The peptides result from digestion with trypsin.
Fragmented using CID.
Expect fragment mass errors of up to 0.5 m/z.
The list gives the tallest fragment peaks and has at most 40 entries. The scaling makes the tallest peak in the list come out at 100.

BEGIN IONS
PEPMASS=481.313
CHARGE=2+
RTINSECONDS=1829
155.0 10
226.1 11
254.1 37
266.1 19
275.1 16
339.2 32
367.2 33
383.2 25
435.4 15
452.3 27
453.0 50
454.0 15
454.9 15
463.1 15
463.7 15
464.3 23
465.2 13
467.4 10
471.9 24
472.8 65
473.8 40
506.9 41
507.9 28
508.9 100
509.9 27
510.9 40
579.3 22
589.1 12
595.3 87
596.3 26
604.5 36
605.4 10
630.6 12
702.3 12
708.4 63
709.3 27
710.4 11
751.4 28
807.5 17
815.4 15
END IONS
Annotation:
* 383.2 = y3
* 595.3 = y5
* 708.4 = y6
* 807.5 = y7
* 453.0 = y8^2
* 155.0 = b2
* 254.1 = b3
* 367.2 = b4
* 579.3 = b6
* 815.4 = b8
* 266.1 = y2-18
* 226.1 = a3
* 452.3 = a5
* 596.3 = y5 M+1
* 709.3 = y6 M+1
Potential peptides: {"GPVILVVHK": "99%"}
Chemical formula: C46H80N12O10 | Cleavages seen: 6 of 8 | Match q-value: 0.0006 | Measured neutral mass: 960.611 Da | Stretches of unproven order: L5-V6, V7-H8